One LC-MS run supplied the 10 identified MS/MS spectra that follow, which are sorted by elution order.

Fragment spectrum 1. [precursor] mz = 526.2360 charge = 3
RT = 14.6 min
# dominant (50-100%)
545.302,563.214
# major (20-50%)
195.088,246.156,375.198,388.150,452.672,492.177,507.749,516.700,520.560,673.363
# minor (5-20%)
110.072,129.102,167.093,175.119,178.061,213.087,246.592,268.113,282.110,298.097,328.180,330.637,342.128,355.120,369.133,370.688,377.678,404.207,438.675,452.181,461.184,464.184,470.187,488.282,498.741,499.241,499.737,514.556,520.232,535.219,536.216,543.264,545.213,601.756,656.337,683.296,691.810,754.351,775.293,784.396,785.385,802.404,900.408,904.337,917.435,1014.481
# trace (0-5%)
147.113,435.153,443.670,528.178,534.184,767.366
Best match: GHC[+57.0215]HAPDEQGLEAR
Assignment confidence: confident
Stretches of unproven order: G1-H2
Annotation: imm(H) (110.07); a2 (167.09); y1 (175.12); b3(2+) (178.06); b2 (195.09); int(PD) (213.09); y2 (246.16); b4(2+) (246.59); b5(2+) (282.11); int(HC[+57.0215]) (298.10); y6-H2O(2+) (328.18); b6(2+) (330.64); int(PDE) (342.13); b3 (355.12); int(C[+57.0215]HA) (369.13); y3 (375.20); b7(2+) (388.15); int(HC[+57.0215]H) (435.15); b8-H2O(2+) (443.67); b8(2+) (452.67); a4 (464.18); int(PDEQ) (470.19); y4 (488.28); b4 (492.18); y9-H2O(2+) (498.74); y9(2+) (507.75); b9(2+) (516.70); precursor-H2O(3+) (520.23); precursor-NH3(3+) (520.56); a5 (535.22); y10(2+) (543.26); b10(2+) (545.21); y5 (545.30); b5 (563.21); b11(2+) (601.76); y6-NH3 (656.34); y6 (673.36); y12-NH3(2+) (683.30); y12(2+) (691.81); b7 (775.29); y7-H2O (784.40); y7-NH3 (785.39); y7 (802.40); y8-NH3 (900.41); b8 (904.34); y8 (917.44); y9 (1014.48)

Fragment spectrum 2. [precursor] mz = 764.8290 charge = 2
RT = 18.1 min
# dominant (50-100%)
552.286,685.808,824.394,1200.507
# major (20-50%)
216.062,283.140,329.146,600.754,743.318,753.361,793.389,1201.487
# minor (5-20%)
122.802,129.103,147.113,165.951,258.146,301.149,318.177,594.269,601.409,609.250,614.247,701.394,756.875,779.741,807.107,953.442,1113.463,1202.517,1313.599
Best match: [+43.0058]-DGISC[+57.0215]EASNPHGNK
Assignment confidence: confident
Stretches of unproven order: S8-N9, P10-H11, G12-N13
Annotation: y1-H2O (129.10); y1 (147.11); b2 (216.06); int(GIS) (258.15); a3 (301.15); y3 (318.18); b3 (329.15); y5 (552.29); y11(2+) (600.75); y13(2+) (685.81); y7 (753.36); y8 (824.39); y9 (953.44); y10 (1113.46); y11 (1200.51); y12 (1313.60)

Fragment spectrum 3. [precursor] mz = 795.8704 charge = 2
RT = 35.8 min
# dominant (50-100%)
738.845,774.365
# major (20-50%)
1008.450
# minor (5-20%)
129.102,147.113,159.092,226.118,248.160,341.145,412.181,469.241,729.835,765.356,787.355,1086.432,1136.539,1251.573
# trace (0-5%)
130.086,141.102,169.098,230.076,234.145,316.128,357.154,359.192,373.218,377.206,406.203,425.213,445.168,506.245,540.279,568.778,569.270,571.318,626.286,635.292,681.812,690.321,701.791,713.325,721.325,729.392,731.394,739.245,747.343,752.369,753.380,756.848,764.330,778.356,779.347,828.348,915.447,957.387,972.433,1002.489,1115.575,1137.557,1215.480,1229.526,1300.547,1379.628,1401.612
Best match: [+43.0058]-APQDKPFEEEETK
Assignment confidence: confident
Stretches of unproven order: P6-F7
Annotation: y1-H2O (129.10); y1-NH3 (130.09); y1 (147.11); int(PQ) (226.12); y2 (248.16); int(PQD) (341.15); y3-H2O (359.19); y3 (377.21); int(PQDK) (469.24); y4 (506.25); y9(2+) (568.78); y10(2+) (626.29); y5 (635.29); y11-NH3(2+) (681.81); y11(2+) (690.32); y12-H2O(2+) (729.84); y12(2+) (738.85); y6 (764.33); precursor-NH3(2+) (787.36); y8 (1008.45); y9 (1136.54); y10 (1251.57); y11 (1379.63)

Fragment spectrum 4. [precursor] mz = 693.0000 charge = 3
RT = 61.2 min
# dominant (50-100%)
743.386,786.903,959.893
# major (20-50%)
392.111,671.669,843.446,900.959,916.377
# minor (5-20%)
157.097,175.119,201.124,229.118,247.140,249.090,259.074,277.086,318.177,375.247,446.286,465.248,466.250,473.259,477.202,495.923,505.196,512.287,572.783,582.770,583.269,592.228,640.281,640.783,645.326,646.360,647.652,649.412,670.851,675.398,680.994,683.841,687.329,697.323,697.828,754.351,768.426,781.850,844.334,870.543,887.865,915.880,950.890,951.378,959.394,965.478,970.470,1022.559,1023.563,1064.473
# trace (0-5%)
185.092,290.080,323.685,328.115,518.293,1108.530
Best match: M[+15.9949]EDISPVQTDALDSVRER
Assignment confidence: confident
Stretches of unproven order: P6-V7, Q8-D10, A11-D13, S14-E17
Annotation: int(SP-CO) (157.10); y1 (175.12); int(SP) (185.09); int(IS) (201.12); int(DI) (229.12); a2 (249.09); b2-H2O (259.07); b2 (277.09); y5(2+) (323.69); b3-CH4SO (328.12); b3 (392.11); y8(2+) (473.26); a4 (477.20); b4 (505.20); y10-NH3(2+) (572.78); b5 (592.23); y11(2+) (645.33); y5 (646.36); precursor-CH4SO(3+) (671.67); precursor-NH3(3+) (687.33); y13(2+) (743.39); y14(2+) (786.90); y15(2+) (843.45); y16(2+) (900.96); y17(2+) (965.48)

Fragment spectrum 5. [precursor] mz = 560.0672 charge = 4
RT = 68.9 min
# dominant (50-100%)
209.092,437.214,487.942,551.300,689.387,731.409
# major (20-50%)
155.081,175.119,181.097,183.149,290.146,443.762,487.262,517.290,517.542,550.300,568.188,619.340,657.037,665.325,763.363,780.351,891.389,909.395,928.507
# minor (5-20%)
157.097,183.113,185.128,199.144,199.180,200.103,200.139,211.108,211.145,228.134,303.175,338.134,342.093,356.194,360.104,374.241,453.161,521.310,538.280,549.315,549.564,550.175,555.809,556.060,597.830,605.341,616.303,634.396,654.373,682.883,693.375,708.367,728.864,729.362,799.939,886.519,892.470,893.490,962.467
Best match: [+43.0058]-KPIGSLHPGLGC[+57.0215]VLSLPHRR
Assignment confidence: fairly confident
Stretches of unproven order: G4-L6, G11-R19
Annotation: y1 (175.12); b3-NH3(2+) (183.11); int(GLG) (228.13); y13(3+) (487.94); y19(4+) (517.29); y19(4+) isotope (517.54); precursor-NH3(4+) (555.81); precursor-NH3(4+) isotope (556.06); y10(2+) (597.83); int(PIGSLH) (605.34); y17(3+) (619.34); y11(2+) (654.37); y18(3+) (657.04); y12(2+) (682.88); y19(3+) (689.39); y13(2+) (731.41); y14(2+) (799.94); y17(2+) (928.51)

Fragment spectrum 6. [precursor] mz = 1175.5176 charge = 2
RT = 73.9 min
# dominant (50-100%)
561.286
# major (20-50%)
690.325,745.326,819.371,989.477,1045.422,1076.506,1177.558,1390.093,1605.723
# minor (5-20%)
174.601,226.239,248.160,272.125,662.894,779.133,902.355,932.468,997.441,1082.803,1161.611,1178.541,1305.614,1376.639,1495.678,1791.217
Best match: [+43.0058]-VEMDNLDNAQTSGIEEPSETK
Assignment confidence: confident
Stretches of unproven order: V1-E2, M3-L6, D7-N8, G13-I14, P17-E19, T20-K21
Annotation: y2 (248.16); b2 (272.13); y5 (561.29); y6 (690.33); b6 (745.33); y7 (819.37); y9 (989.48); b9 (1045.42); y10 (1076.51); y11 (1177.56); y12 (1305.61); y13 (1376.64); y15 (1605.72)

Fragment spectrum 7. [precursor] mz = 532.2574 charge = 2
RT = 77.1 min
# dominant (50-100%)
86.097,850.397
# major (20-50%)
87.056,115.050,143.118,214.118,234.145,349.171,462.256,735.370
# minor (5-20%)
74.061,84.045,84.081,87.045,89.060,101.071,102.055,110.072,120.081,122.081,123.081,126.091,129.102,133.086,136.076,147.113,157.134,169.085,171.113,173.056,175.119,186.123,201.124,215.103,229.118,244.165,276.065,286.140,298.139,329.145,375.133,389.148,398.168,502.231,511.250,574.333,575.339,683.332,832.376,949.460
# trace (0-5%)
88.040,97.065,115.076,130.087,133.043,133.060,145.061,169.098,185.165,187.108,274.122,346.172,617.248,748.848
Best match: [+43.0058]-AVDC[+57.0215]LLDSK
Assignment confidence: confident
Stretches of unproven order: none
Annotation: imm(K-NH3) (84.08); imm(L/I) (86.10); a1 (87.06); imm(D) (88.04); b1 (115.05); y1-H2O (129.10); y1-NH3 (130.09); imm(C(cam)) (133.04); y1 (147.11); a2 (186.12); int(VD-CO) (187.11); int(LD-CO) (201.12); b2 (214.12); int(VD) (215.10); int(LD) (229.12); y2 (234.15); int(C[+57.0215]L) (274.12); int(DC[+57.0215]) (276.07); b3 (329.15); y3 (349.17); int(VDC[+57.0215]) (375.13); int(DC[+57.0215]L) (389.15); y4 (462.26); int(DC[+57.0215]LL) (502.23); y5 (575.34); y6 (735.37); y7 (850.40); y8 (949.46)

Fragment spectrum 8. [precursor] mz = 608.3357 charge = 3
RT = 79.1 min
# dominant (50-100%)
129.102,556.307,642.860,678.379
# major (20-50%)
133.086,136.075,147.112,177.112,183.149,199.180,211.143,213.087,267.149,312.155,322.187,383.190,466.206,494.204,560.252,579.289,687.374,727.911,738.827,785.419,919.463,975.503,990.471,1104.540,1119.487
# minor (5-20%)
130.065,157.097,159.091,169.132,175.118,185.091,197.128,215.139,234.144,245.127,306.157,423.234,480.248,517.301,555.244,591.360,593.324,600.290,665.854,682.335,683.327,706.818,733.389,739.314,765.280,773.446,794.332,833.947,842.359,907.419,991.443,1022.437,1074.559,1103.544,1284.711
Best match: [+43.0058]-IPDVAPIVSDQKPSVSK
Assignment confidence: confident
Stretches of unproven order: P6-I7, S9-D10, Q11-K12, P13-V15
Annotation: a1 (129.10); y1 (147.11); b1 (157.10); y2 (234.14); int(PDV) (312.16); int(PDVA) (383.19); y5 (517.30); y16(3+) (556.31); int(PDVAPI) (593.32); y12(2+) (642.86); y13(2+) (678.38); y14(2+) (727.91); y7 (773.45); y15(2+) (785.42); y16(2+) (833.95); y9 (975.50); y10 (1074.56); y12 (1284.71)

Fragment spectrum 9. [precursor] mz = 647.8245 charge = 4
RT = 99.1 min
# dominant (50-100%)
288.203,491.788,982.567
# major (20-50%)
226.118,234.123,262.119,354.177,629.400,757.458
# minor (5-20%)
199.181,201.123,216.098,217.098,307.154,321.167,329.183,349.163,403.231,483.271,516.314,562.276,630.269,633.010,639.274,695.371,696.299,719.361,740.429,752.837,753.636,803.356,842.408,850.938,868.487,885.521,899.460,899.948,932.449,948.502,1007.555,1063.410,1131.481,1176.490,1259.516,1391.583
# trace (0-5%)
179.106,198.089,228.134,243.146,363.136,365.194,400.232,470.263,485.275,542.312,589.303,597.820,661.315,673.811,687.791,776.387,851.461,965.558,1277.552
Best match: NFYNEHEEITNLTPQQLIDLR as its M+1 isotope
Assignment confidence: fairly confident
Stretches of unproven order: N1-F2, Y3-E8, L20-R21
Annotation: int(TN-H2O) (198.09); int(TN) (216.10); int(PQ) (226.12); int(NL) (228.13); a2 (234.12); b2 (262.12); y2 (288.20); int(ITN) (329.18); int(PQQ) (354.18); y3 (403.23); int(QLID) (470.26); y8-NH3(2+) (483.27); y8(2+) (491.79); y4 (516.31); y9(2+) (542.31); y5 (629.40); b10-H2O(2+) (630.27); b10(2+) (639.27); b11-NH3(2+) (687.79); int(PQQLID) (695.37); b11(2+) (696.30); y6-NH3 (740.43); b12(2+) (752.84); y6 (757.46); b13(2+) (803.36); y7-NH3 (868.49); y7 (885.52); y8 (982.57); b8 (1063.41); b9 (1176.49); b10-H2O (1259.52); b10 (1277.55); b11 (1391.58)

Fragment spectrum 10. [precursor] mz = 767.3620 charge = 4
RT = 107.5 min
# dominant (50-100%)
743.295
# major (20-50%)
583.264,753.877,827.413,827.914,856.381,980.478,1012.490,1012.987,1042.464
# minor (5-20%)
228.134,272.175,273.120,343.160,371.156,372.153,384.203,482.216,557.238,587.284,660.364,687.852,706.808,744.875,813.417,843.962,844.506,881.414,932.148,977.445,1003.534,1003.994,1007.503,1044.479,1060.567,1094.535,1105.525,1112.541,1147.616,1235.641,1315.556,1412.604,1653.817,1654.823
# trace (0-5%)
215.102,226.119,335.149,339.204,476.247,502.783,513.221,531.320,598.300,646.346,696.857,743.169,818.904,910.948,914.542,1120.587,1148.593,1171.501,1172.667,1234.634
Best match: VFHLSC[+57.0215]HVPTLTNFPSGEWIC[+57.0215]TFC[+57.0215]R as its M+1 isotope
Assignment confidence: fairly confident
Stretches of unproven order: V1-H3, L4-H7, P9-T12, S16-G17, C24-R25
Annotation: y2 (335.15); int(PSGE) (371.16); y5(2+) (372.15); b3 (384.20); int(LTNF) (476.25); y3 (482.22); y7-NH3(2+) (513.22); int(PSGEW) (557.24); y4 (583.26); b12-H2O(2+) (687.85); b12(2+) (696.86); y11(2+) (706.81); y5 (743.30); b13-H2O(2+) (744.88); b13(2+) (753.88); b14-NH3(2+) (818.90); b14(2+) (827.41); b14(2+) isotope (827.91); y6 (856.38); b7 (881.41); b16-NH3(2+) (910.95); b8 (980.48); b18(2+) (1012.49); b18(2+) isotope (1012.99); y7 (1042.46); b19(2+) (1105.53); y8 (1171.50); y10 (1315.56); y11 (1412.60); b14 (1653.82); b14 isotope (1654.82)

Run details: The specimen is from Homo sapiens. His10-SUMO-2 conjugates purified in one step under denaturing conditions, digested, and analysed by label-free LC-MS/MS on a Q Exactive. Conditions of this sample: strain: U2OS; treatment: untreated; time: 0 h; extract: His10-SUMO-2 conjugate purification (denaturing). Proteins were proteolysed with trypsin. Fragmentation technique: HCD.